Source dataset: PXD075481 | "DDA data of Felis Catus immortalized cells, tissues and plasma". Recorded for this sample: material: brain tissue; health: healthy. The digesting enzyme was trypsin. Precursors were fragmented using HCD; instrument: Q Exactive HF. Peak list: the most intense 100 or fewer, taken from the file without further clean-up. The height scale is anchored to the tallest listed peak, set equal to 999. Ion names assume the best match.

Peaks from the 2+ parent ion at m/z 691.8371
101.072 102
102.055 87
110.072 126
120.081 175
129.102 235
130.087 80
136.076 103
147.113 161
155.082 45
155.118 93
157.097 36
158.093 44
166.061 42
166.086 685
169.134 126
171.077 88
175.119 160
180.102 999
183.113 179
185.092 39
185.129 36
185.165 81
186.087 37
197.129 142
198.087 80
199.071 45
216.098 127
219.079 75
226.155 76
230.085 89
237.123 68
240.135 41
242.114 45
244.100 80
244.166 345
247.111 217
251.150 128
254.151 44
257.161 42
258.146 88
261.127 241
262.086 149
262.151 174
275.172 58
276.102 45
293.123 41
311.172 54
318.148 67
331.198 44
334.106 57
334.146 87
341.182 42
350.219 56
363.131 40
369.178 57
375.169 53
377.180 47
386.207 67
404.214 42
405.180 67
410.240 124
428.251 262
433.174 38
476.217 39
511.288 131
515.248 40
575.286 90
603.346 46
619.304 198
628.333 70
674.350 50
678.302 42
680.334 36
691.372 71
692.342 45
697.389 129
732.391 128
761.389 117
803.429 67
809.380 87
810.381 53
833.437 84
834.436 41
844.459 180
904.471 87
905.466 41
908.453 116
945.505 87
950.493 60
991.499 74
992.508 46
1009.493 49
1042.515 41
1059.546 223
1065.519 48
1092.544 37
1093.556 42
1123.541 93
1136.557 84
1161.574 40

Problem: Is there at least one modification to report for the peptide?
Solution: Yes, it carries oxidation on M2.

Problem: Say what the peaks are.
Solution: {"147.11": "y1 +K", "275.17": "y2 +Q", "404.21": "y3 +E", "619.30": "y5 +SQ", "732.39": "y6 +I", "803.43": "y7 +A", "950.49": "y8 +F", "1065.52": "y9 +D", "1136.56": "y10 +A", "247.11": "b2 +VM[+15.9949]", "318.15": "b3 +A", "433.17": "b4 +D", "129.10": "y1-H2O", "130.09": "y1-NH3", "257.16": "y2-H2O", "258.15": "y2-NH3", "386.21": "y3-H2O", "515.25": "y4-NH3", "183.11": "b2-CH4SO", "254.15": "b3-CH4SO", "369.18": "b4-CH4SO", "405.18": "a4", "101.07": "imm Q", "102.06": "imm E", "120.08": "imm F"}

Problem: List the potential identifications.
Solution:
#1 VM[+15.9949]ADFAISQEQK (99%)
Further peaks fit a co-eluting peptide: IM[+15.9949]NTFSVM[+15.9949]PSPK (2+, m/z 692.33): y2 244.17, b2 261.13, y3 331.20, b3 375.17, y4 428.25, b4 476.22, y5 575.29, y6 674.35, y7 761.39, y8 908.45, y10 1123.54